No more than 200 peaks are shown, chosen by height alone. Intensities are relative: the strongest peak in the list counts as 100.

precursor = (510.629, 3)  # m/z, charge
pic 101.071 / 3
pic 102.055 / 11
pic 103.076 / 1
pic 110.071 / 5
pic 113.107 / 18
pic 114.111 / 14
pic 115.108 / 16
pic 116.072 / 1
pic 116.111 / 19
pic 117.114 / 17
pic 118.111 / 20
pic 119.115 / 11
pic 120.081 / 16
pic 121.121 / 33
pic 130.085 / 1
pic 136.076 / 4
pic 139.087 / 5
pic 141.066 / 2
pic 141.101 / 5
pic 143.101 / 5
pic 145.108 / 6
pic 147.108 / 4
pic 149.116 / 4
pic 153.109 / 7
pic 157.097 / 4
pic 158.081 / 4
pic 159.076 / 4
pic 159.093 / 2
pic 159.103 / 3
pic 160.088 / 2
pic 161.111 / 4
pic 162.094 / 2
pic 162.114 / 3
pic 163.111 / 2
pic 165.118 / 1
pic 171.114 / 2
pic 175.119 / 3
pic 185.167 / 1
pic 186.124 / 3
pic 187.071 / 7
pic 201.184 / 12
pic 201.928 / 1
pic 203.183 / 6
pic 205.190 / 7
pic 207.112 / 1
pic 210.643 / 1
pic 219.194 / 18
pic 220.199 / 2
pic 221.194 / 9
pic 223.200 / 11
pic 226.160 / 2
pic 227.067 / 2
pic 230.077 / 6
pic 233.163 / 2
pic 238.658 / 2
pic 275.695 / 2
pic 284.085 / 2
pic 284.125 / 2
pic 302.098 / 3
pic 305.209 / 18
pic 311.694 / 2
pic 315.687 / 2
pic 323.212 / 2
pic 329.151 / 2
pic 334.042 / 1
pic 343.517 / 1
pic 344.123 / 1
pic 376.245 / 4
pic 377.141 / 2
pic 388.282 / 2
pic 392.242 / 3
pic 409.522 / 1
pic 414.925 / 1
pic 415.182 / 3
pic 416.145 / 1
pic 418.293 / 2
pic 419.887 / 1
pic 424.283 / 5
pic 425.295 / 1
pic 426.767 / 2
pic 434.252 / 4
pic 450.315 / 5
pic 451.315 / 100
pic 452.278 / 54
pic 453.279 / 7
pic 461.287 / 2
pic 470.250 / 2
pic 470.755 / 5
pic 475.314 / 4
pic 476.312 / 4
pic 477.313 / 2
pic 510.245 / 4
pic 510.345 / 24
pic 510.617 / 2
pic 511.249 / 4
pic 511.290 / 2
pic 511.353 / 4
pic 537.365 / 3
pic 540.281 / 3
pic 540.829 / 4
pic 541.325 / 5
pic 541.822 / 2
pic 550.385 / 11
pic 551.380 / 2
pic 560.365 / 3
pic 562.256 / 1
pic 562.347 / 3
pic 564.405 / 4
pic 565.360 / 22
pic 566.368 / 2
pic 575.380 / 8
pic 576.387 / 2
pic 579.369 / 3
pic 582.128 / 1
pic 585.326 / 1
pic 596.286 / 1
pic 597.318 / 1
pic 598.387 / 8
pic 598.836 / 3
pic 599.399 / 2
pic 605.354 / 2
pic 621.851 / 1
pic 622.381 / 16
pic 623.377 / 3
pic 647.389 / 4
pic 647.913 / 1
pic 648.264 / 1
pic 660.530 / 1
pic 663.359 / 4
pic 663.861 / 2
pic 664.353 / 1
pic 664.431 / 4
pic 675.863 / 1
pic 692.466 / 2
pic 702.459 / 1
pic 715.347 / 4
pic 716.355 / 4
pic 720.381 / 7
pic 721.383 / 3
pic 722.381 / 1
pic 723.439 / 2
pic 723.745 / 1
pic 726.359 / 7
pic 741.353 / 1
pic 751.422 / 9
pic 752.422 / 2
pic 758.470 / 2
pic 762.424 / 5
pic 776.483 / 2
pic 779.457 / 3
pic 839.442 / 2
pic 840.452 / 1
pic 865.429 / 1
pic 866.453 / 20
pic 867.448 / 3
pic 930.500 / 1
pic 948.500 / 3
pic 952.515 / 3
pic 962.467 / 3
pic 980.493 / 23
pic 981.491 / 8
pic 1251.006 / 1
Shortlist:
1. (+304.21)-FLGEDNVK(+304.21), near certain, 99%
Modified residues: an iTRAQ 8-plex tag on the N-terminus and an iTRAQ 8-plex tag on K8
Chemical formula: C55[13C]14H112N16[15N]2O20
Theoretical neutral mass: 1528.8711 Da
Explained intensity: 56%
Cleavages seen: 7 of 7
Organism: Phaeodactylum tricornutum
Observed mass: 1528.865 Da
Stretches of unproven order: none
Interpreted peaks:
* 451.315 = y1
* 226.160 = y1++
* 550.385 = y2
* 275.695 = y2++
* 664.431 = y3
* 779.457 = y4
* 452.278 = b1
* 565.360 = b2
* 622.381 = b3
* 751.422 = b4
* 866.453 = b5
* 980.493 = b6
* 647.389 = y3-NH3
* 762.424 = y4-NH3
* 948.500 = y6-NH3
* 962.467 = b6-H2O
* 424.283 = a1
* 537.365 = a2
* 159.076 = internal GE-CO
* 187.071 = internal GE
* 230.077 = internal DN
* 284.085 = internal GED-H2O
* 302.098 = internal GED
* 415.182 = internal LGED
* 102.055 = imm E
* 305.209 = intact tag
* 113.107 = tag reporter
* 114.111 = tag reporter
* 115.108 = tag reporter
* 116.111 = tag reporter
* 117.114 = tag reporter
* 118.111 = tag reporter
* 119.115 = tag reporter
* 121.121 = tag reporter
* 453.279 = b1 M+1
* 566.368 = b2 M+1
* 752.422 = b4 M+1
* 981.491 = b6 M+1

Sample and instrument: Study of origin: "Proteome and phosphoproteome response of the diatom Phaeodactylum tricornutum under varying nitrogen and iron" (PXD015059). Organism(s): Phaeodactylum tricornutum. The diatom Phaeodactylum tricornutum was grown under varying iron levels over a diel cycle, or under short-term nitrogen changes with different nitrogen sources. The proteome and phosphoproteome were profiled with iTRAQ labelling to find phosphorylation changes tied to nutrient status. Sample details: material: cells. The sample was digested using trypsin. The instrument was LTQ Orbitrap Velos.